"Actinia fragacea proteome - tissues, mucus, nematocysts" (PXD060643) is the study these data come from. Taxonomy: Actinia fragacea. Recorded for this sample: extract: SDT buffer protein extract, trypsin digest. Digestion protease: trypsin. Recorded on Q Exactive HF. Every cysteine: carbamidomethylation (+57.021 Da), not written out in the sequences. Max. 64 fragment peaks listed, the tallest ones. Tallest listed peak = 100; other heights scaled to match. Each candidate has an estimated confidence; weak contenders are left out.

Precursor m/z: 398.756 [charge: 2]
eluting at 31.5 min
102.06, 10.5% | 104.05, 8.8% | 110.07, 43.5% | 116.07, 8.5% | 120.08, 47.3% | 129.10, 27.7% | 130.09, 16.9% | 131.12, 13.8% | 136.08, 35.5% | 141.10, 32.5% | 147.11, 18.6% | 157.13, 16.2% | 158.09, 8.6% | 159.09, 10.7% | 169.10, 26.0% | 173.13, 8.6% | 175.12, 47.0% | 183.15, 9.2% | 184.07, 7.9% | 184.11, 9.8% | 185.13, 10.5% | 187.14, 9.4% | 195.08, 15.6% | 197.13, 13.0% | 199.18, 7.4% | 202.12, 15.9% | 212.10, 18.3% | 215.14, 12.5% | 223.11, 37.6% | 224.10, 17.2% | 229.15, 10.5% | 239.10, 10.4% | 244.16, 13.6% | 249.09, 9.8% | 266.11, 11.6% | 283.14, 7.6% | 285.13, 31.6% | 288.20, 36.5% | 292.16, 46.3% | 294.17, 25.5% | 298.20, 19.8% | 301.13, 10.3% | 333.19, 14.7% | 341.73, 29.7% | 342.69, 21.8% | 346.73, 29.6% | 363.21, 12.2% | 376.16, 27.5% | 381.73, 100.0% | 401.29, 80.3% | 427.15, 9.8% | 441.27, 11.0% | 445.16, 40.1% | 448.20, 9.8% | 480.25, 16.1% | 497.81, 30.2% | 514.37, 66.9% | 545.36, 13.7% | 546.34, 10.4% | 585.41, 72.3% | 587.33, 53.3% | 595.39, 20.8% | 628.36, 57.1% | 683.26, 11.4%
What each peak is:
175.12: y1
288.20: y2
401.29: y3
514.37: y4
585.41: y5
341.73: y6++
212.10: b2
283.14: b3
158.09: y1-NH3
195.08: b2-NH3
266.11: b3-NH3
184.11: a2
Candidates, best first:
* NPAILLR (prob. 99%)
PTMs: none; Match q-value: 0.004; From protein: Beta-galactosidase (LOC116296428, A0A6P8HY59); Position in protein: 138-144; Observed mass: 795.497 Da